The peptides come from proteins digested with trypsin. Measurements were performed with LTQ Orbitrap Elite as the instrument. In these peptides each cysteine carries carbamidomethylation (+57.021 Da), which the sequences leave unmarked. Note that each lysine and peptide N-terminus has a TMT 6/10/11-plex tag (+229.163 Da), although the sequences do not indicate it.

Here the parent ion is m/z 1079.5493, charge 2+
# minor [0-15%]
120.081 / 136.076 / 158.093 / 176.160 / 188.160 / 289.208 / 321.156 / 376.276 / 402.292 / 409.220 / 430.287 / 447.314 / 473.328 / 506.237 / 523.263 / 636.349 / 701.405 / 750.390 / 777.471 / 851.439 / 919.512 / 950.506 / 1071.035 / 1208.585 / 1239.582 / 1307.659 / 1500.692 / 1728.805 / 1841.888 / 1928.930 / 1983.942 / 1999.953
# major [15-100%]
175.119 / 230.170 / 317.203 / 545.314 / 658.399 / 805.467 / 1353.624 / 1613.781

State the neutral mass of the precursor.
The neutral mass is 2157.084 Da, from (m/z − 1.00728) × 2.

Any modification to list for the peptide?
None to report.

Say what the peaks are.
ion	m/z
y1	175.12
y3	409.22
y4	523.26
y5	636.35
y6	750.39
y7	851.44
y8	950.51
y10	1239.58
y11	1353.62
y12	1500.69
y13	1613.78
y14	1728.81
y15	1841.89
b1	317.20
b2	430.29
b3	545.31
b4	658.40
b5	805.47
b6	919.51
b8	1208.59
b9	1307.66
y1-NH3	158.09
y2-NH3	321.16
y4-NH3	506.24
a1	289.21
a2	402.29
a5	777.47
parent-NH3²⁺	1071.04
immonium F	120.08
immonium Y	136.08
whole tag	230.17

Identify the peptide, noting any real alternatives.
- SLDLFNCEVTNLNAYR: 99%

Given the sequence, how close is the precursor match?
The error is +5.2 ppm relative to the theoretical m/z of 1079.5436.

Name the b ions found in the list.
b1, b2, b3, b4, b5, b6, b8 and b9.

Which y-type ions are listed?
y1, y3, y4, y5, y6, y7, y8, y10, y11, y12, y13, y14 and y15.